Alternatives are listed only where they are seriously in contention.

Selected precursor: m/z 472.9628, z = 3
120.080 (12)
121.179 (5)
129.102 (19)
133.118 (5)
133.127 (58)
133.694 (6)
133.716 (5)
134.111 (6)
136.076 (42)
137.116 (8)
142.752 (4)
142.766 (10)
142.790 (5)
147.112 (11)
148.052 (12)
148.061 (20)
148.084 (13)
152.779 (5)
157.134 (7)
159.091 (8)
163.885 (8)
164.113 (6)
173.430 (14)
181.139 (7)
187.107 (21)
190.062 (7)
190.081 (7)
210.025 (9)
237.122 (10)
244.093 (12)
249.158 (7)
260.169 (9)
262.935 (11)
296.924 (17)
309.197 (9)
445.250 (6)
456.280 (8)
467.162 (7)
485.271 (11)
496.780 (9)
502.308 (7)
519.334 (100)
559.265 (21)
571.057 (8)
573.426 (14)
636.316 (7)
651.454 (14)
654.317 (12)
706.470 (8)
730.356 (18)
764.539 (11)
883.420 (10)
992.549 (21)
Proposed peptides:
* K(+4.03)EDLYLK(+4.03)PIQR(+6.02), 99%
Modifications: a SILAC label on K1, a SILAC label on K7 and a heavy SILAC label on R11 | Calculated monoisotopic mass: 1415.8683 Da | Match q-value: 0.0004 | From protein: Elongation factor 2 (EEF2, P13639) | Precursor neutral mass: 1415.867 Da | Order not shown by the fragments: K1-Y5, P8-I9
Annotated peaks:
| m/z | ion |
|---|---|
| 181.14 | y1 |
| 309.20 | y2 |
| 519.33 | y4 |
| 260.17 | y4(2+) |
| 651.45 | y5 |
| 764.54 | y6 |
| 164.11 | y1-NH3 |
| 502.31 | y4-NH3 |
| 636.32 | b5-NH3 |
| 136.08 | immonium Y |

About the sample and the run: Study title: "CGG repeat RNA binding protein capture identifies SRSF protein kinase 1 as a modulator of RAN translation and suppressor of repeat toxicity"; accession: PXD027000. Taxon: Homo sapiens. Sample details: strain: HEK293T; material: cells; extract: FLAG pull-down of PP7-tagged RNA. The peptides come from proteins digested with trypsin. Which instrument and fragmentation? Orbitrap Fusion and HCD.